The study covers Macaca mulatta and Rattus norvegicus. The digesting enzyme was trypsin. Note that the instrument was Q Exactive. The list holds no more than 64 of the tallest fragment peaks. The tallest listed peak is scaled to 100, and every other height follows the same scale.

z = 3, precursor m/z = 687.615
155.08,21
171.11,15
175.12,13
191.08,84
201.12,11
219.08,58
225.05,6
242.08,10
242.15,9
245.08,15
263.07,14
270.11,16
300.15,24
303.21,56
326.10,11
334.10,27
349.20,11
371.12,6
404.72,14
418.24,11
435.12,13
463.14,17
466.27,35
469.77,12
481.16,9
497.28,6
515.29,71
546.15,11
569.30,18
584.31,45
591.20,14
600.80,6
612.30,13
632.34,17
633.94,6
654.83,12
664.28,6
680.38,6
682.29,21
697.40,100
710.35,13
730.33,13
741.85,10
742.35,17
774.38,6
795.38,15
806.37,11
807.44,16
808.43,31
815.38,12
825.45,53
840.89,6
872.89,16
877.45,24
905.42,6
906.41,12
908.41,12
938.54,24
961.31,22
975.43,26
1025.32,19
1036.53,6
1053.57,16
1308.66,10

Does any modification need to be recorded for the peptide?
Yes. The peptide carries the following: oxidation on M1, oxidation on M8 and phosphorylation on S13.

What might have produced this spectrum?
1) M(ox)ADEQGDM(ox)DLQIS(ph)PDRK 99%

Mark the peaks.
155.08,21 b2-CH4SO
171.11,15 n/a
175.12,13 n/a
191.08,84 a2
201.12,11 n/a
219.08,58 b2
225.05,6 n/a
242.08,10 n/a
242.15,9 internal-LQ
245.08,15 internal-DE
263.07,14 internal-DM(ox)
270.11,16 b3-CH4SO
300.15,24 n/a
303.21,56 y2
326.10,11 n/a
334.10,27 b3
349.20,11 y6-H3PO4²⁺
371.12,6 n/a
404.72,14 n/a
418.24,11 y3
435.12,13 internal-GDM(ox)D
463.14,17 b4
466.27,35 n/a
469.77,12 y8-H3PO4²⁺
481.16,9 n/a
497.28,6 y4-H2O
515.29,71 y4
546.15,11 n/a
569.30,18 n/a
584.31,45 y5-H3PO4
591.20,14 b5
600.80,6 y10-H3PO4²⁺
612.30,13 n/a
632.34,17 n/a
633.94,6 n/a
654.83,12 n/a
664.28,6 y5-H2O
680.38,6 n/a
682.29,21 y5
697.40,100 y6-H3PO4
710.35,13 n/a
730.33,13 n/a
741.85,10 n/a
742.35,17 n/a
774.38,6 n/a
795.38,15 y6
806.37,11 n/a
807.44,16 n/a
808.43,31 n/a
815.38,12 y14-H3PO4²⁺
825.45,53 y7-H3PO4
840.89,6 n/a
872.89,16 y15-H3PO4²⁺
877.45,24 n/a
905.42,6 y7-H2O
906.41,12 y7-NH3
908.41,12 y16-H3PO4²⁺
938.54,24 y8-H3PO4
961.31,22 b9-CH4SO
975.43,26 n/a
1025.32,19 b9
1036.53,6 n/a
1053.57,16 y9-H3PO4
1308.66,10 n/a

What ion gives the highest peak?
The peak at m/z 697.40 comes from y6-H3PO4, that is, the last 6 residues (ISPDRK), charge 1+ after loss of phosphoric acid.